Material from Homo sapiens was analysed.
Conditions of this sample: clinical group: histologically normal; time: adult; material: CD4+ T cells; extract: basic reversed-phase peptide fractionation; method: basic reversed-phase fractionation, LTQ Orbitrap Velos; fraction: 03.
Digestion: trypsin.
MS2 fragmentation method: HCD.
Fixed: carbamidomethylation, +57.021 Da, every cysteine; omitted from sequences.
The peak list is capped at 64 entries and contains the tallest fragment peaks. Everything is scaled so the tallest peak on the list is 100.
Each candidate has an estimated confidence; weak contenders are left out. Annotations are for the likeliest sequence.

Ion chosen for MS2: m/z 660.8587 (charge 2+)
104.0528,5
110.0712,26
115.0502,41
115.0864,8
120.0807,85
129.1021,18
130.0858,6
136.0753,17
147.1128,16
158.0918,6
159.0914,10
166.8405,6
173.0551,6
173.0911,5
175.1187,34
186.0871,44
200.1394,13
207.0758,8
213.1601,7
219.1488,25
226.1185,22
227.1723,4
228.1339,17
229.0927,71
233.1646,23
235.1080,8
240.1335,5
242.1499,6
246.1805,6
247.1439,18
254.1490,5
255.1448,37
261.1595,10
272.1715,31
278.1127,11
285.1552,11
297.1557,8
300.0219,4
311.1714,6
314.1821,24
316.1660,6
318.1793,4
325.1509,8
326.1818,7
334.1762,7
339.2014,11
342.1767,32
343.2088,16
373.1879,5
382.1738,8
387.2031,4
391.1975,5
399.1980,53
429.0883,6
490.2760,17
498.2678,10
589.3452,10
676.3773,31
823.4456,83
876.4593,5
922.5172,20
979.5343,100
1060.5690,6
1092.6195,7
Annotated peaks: [(175.1187, "y1"), (272.1715, "y2"), (343.2088, "y3"), (490.2760, "y4"), (589.3452, "y5"), (676.3773, "y6"), (823.4456, "y7"), (922.5172, "y8"), (979.5343, "y9"), (1092.6195, "y10"), (115.0502, "b1"), (229.0927, "b2"), (342.1767, "b3"), (399.1980, "b4"), (498.2678, "b5"), (158.0918, "y1-NH3"), (255.1448, "y2-NH3"), (326.1818, "y3-NH3"), (325.1509, "b3-NH3"), (382.1738, "b4-NH3"), (314.1821, "a3"), (200.1394, "int NL-CO"), (219.1488, "int VF-CO"), (228.1339, "int NL"), (235.1080, "int FS"), (247.1439, "int VF"), (285.1552, "int NLG"), (316.1660, "int FAP"), (318.1793, "int VFA"), (334.1762, "int VFS"), (391.1975, "int GVFS"), (120.0807, "F immonium")]
Candidate sequences:
1. (carb)-ANLGVFSVFAPR (near certain)
Chemical formula: C61H93N17O16; Monoisotopic mass: 1319.6986 Da; Matched intensity: 72%; Bonds covered: 11 of 11; Protein: Structural maintenance of chromosomes flexible hinge domain-containing protein 1 (SMCHD1, A6NHR9); Residues: 1325-1336; Protein's organism: Homo sapiens; Measured neutral mass: 1319.703 Da